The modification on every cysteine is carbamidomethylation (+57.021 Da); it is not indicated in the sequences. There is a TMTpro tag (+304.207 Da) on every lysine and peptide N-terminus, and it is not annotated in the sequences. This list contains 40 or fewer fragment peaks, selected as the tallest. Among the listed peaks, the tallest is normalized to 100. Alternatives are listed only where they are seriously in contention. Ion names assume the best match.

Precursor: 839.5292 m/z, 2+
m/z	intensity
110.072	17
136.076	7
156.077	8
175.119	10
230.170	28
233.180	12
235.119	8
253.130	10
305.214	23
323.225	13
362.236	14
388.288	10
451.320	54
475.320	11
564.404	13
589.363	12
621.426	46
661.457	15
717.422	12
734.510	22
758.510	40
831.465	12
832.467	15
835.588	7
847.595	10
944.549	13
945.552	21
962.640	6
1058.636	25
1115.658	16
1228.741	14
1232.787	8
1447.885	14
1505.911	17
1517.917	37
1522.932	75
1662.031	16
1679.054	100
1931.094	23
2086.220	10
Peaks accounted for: 451.320 y(1) +K | 564.404 y(2) +L | 621.426 y(3) +G | 734.510 y(4) +L | 847.595 y(5) +L | 362.236 b(1) +G | 475.320 b(2) +L | 589.363 b(3) +N | 717.422 b(4) +Q | 831.465 b(5) +N | 944.549 b(6) +L | 305.214 whole tag
Call: GLNQNLLGLK
Estimated confidence: confident, 99%
Mods: only the fixed ones
Monoisotopic mass: 1677.0434 Da
Error: +0.2 ppm
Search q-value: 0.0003
Taxon: Python bivittatus
Measured neutral mass: 1677.044 Da
Residues whose order the peaks leave open: none

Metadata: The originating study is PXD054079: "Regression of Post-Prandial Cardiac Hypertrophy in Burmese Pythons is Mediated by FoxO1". Taxon: Python bivittatus. Cleavage enzyme: trypsin. Acquisition instrument: Q Exactive HF-X. Note that fragments of known charge are reported as if singly charged.